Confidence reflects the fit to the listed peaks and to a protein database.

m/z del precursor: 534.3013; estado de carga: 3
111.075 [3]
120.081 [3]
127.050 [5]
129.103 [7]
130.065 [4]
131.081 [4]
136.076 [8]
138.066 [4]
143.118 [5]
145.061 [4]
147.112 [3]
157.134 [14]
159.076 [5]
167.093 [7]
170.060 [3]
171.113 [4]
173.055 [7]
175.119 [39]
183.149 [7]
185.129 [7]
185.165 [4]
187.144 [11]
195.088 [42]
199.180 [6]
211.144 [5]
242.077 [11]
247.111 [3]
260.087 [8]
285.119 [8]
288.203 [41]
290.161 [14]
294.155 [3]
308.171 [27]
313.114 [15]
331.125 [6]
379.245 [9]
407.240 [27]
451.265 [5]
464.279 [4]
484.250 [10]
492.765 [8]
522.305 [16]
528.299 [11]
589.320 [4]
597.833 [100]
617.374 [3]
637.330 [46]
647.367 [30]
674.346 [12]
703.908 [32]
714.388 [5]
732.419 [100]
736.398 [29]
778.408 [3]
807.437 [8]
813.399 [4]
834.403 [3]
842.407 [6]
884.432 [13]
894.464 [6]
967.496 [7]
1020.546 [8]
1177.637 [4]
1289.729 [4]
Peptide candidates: {"HGLVPLPGRPVTSDR": 0.99}
Mods: none | Formula: C70H117N23O20 | Theoretical neutral mass: 1599.8845 Da | Precursor error: -1.5 ppm | Bonds covered: 7 of 14 | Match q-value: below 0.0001 | Source protein: Dihydroorotate dehydrogenase (quinone) (Pden_2884, A1B624) | Neutral mass: 1599.882 Da
Interpreted peaks:
int(GL-CO)	143.118
a2+	167.093
int(GL)	171.113
y1+	175.119
int(PL-CO)	183.149
b2+	195.088
int(PL)	211.144
b3-H2O+	290.161
b3+	308.171
a4+	379.245
b4+	407.240
b9++	464.279
y9-NH3++	484.250
y9++	492.765
prec-H2O+++	528.299
y11-NH3++	589.320
y11++	597.833
b6+	617.374
y12++	647.367
y6+	674.346
y13++	703.908
y14++	732.419
y9-NH3+	967.496
y11-NH3+	1177.637
Likely co-fragmented peptide: GDSAVDAYLR (2+), giving b2+ 173.055, b3+ 260.087, y2+ 288.203, b4+ 331.125, y3+ 451.265, y4+ 522.305, y5+ 637.330, y6+ 736.398, y7+ 807.437, y8+ 894.464

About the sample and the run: Origin (species): Paracoccus denitrificans SD1. The proteins had been digested by trypsin. MS/MS on Orbitrap Exploris 480, fragmentation by HCD.